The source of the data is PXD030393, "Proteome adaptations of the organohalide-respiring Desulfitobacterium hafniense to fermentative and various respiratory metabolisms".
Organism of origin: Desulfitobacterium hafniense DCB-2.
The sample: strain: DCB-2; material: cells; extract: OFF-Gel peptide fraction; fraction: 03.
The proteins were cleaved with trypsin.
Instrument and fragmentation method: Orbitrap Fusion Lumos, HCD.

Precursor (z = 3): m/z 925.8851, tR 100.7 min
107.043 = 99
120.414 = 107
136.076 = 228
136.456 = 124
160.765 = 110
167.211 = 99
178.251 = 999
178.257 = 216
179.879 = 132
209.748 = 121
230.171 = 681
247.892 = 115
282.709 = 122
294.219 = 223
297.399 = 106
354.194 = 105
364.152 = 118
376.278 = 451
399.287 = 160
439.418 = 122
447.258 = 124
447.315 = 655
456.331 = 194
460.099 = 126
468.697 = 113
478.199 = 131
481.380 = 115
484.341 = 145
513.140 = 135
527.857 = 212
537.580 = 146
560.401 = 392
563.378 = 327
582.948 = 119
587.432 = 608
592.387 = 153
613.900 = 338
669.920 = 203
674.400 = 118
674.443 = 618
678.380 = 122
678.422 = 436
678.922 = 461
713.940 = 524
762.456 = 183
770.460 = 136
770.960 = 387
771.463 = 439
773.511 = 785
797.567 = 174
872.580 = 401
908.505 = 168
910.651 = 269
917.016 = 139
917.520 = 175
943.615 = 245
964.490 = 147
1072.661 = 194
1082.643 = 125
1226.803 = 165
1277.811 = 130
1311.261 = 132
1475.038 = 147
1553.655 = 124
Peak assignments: 376.278 y(1), 447.315 y(2), 560.401 y(3), 674.443 y(4), 773.511 y(5), 872.580 y(6), 943.615 y(7), 1072.661 y(8), 587.432 b(1), 294.219 b(1)^2, 797.567 b(3), 399.287 b(3)^2, 910.651 b(4), 484.341 b(5)^2, 527.857 b(6)^2, 563.378 b(7)^2, 1226.803 b(8), 613.900 b(8)^2, 678.422 b(9)^2, 713.940 b(10)^2, 770.960 b(11)^2, 917.016 b(13)^2, 908.505 b(13)-NH3^2, 364.152 internal YEA, 478.199 internal EANY, 136.076 Imm-Y, 230.171 cleaved tag, 678.922 b(9)^2+i, 771.463 b(11)^2+i, 917.520 b(13)^2+i
Sequences that fit:
#1 [TMT6plex]-K[TMT6plex]PLIGSATEANYEAVVNLAK[TMT6plex], 0.99
Modifications: a TMT 6/10/11-plex tag on the N-terminus, a TMT 6/10/11-plex tag on K1 and a TMT 6/10/11-plex tag on K20; Formula: C117[13C]12H214N27[15N]3O36; Explained intensity: 66%; Organism: Desulfitobacterium hafniense